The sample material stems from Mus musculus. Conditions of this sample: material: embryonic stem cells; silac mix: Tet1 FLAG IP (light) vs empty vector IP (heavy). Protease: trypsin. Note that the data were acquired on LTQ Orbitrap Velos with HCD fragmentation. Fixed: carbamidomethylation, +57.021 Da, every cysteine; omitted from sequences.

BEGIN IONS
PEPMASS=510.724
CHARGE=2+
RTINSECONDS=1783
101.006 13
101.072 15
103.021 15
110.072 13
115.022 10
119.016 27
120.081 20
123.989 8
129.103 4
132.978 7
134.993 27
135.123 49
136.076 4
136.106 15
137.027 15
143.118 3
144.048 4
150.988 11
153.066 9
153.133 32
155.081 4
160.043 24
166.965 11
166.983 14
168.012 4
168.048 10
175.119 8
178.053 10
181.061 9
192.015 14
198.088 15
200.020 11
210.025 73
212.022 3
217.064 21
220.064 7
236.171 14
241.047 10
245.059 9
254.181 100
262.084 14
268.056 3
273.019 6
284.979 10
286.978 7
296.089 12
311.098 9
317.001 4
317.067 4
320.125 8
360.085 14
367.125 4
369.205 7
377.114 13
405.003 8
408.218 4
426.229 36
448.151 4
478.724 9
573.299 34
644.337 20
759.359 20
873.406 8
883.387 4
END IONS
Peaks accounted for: 153.13 y(1) +K[Label:13C(6)]; 254.18 y(2) +T; 369.21 y(3) +D; 426.23 y(4) +G; 573.30 y(5) +F; 644.34 y(6) +A; 759.36 y(7) +D; 873.41 y(8) +N; 262.08 b(2) +M[Oxidation]N; 377.11 b(3) +D; 448.15 b(4) +A; 135.12 y(1)-18; 136.11 y(1)-17; 236.17 y(2)-18; 408.22 y(4)-18; 198.09 b(2)-64; 245.06 b(2)-17; 360.09 b(3)-17; 478.72 p-64(2+); 320.13 internal FGD; 120.08 F immonium
Call: M[Oxidation]NDAFGDTK[Label:13C(6)], 99%
Formula: C35[13C]6H63N11O17S
Share of listed intensity explained: 48%
Species: Mus musculus